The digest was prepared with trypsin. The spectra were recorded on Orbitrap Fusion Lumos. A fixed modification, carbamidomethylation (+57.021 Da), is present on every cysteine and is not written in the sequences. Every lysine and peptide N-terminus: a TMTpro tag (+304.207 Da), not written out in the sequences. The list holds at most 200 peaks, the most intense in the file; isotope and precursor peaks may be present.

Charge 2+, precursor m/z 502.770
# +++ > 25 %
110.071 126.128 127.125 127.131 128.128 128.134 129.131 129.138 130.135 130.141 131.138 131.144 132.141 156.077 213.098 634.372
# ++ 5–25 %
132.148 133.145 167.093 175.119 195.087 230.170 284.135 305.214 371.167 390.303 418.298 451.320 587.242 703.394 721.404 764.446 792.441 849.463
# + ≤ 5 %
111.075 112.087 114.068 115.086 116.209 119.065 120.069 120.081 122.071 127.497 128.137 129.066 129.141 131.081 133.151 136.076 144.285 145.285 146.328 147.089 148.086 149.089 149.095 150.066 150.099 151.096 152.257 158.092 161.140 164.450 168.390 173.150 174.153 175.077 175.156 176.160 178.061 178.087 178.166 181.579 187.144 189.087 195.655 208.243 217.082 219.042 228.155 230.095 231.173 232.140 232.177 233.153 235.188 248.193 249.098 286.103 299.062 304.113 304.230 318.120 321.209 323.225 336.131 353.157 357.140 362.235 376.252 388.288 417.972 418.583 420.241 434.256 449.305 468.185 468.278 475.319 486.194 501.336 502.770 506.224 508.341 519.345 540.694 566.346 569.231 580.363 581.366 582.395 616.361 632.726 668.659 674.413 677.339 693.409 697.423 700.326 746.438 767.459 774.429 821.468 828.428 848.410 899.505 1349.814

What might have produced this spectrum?
ITDSAGH (secure)

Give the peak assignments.
  110.071 Imm-H
  111.075 Imm-H isotope
  126.128 reporter ion
  127.125 reporter ion
  127.131 reporter ion
  128.128 reporter ion
  128.134 reporter ion
  128.137 reporter ion
  129.066 int AG
  129.131 reporter ion
  129.138 reporter ion
  129.141 reporter ion
  130.135 reporter ion
  130.141 reporter ion
  131.138 reporter ion
  131.144 reporter ion
  132.141 reporter ion
  132.148 reporter ion
  133.145 reporter ion
  133.151 reporter ion
  156.077 y1
  189.087 int TD-CO
  195.087 y2-H2O
  213.098 y2
  217.082 int TD
  284.135 y3
  286.103 int TDS-H2O
  304.113 int TDS
  305.214 tag ion
  353.157 y4-H2O
  371.167 y4
  390.303 a1
  418.298 b1
  468.185 y5-H2O
  486.194 y5
  502.770 prec++
  519.345 b2
  569.231 y6-H2O
  587.242 y6
  616.361 b3-H2O
  634.372 b3
  693.409 a4
  703.394 b4-H2O
  721.404 b4
  764.446 a5
  774.429 b5-H2O
  792.441 b5
  821.468 a6
  849.463 b6